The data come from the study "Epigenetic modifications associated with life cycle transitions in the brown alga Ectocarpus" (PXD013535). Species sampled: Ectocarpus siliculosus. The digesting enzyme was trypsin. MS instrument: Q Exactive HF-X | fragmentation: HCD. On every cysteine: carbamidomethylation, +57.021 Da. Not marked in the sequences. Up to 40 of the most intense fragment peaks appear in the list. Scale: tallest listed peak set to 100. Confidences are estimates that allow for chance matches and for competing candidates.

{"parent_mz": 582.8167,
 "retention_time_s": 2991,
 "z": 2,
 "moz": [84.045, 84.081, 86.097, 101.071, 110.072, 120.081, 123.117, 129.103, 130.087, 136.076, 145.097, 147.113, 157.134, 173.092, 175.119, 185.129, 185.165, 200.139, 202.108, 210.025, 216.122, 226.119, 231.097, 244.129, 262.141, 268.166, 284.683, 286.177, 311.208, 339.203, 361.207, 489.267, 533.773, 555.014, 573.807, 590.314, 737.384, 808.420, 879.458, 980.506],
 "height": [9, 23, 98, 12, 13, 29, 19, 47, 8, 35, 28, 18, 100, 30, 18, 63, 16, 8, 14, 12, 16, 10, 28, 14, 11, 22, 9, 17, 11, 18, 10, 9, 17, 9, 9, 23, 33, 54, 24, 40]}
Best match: ALTAAFTQVDK [0.99]
Formula: C52H85N13O17
Calculated mass: 1163.6186 Da
Precursor mass error: +0.2 ppm
Intensity explained: 76%
Cleavages seen: 9 of 10
Protein match: Serine/threonine-protein phosphatase (PP, D8LS29)
Position in protein: 415-425
Taxon: Ectocarpus siliculosus
Neutral mass: 1163.619 Da
Residues whose order the peaks leave open: A1-L2
Ion assignments: {"immonium Q-NH3": 84.045, "immonium K-NH3": 84.081, "immonium L/I": 86.097, "immonium Q": 101.071, "immonium F": 120.081, "y1-H2O+": 129.103, "y1-NH3+": 130.087, "int(TA-CO)": 145.097, "y1+": 147.113, "a2+": 157.134, "int(TA)": 173.092, "b2+": 185.129, "y2-H2O+": 244.129, "y2+": 262.141, "b3-H2O+": 268.166, "b3+": 286.177, "b4-H2O+": 339.203, "y3+": 361.207, "y4+": 489.267, "prec-H2O++": 573.807, "y5+": 590.314, "y6+": 737.384, "y7+": 808.420, "y8+": 879.458, "y9+": 980.506}